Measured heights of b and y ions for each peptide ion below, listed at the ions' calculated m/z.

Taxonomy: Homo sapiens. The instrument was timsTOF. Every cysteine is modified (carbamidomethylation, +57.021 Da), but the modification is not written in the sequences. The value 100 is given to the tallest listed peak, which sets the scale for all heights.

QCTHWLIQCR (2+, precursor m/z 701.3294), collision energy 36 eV
289.096/60 (b2)
335.150/100 (y2)
390.144/67 (b3)
463.208/99 (y3)
527.203/81 (b4)
576.292/54 (y4)
689.376/50 (y5)
713.282/65 (b5)
875.456/54 (y6)
1012.515/38 (y7)
1113.562/53 (y8)

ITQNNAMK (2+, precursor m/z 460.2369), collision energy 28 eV
278.153/7 (y2)
349.190/13 (y3)
457.241/12 (b4)
463.233/9 (y4)
571.283/5 (b5)
577.276/91 (y5)
642.321/13 (b6)
705.335/45 (y6)
806.383/100 (y7)

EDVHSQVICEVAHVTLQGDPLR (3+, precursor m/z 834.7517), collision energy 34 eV
385.256/80 (y3)
481.204/49 (b4)
499.785/81 (y9++)
500.283/57 (y4)
599.264/100 (b10++)
696.295/83 (b6)
752.846/20 (b13++)
802.380/51 (b14++)
899.495/39 (y8)
998.563/38 (y9)
1011.526/81 (y18++)
1059.500/61 (b19++)
1080.055/52 (y19++)
1129.589/29 (y20++)
1135.622/52 (y10)
1197.521/34 (b10)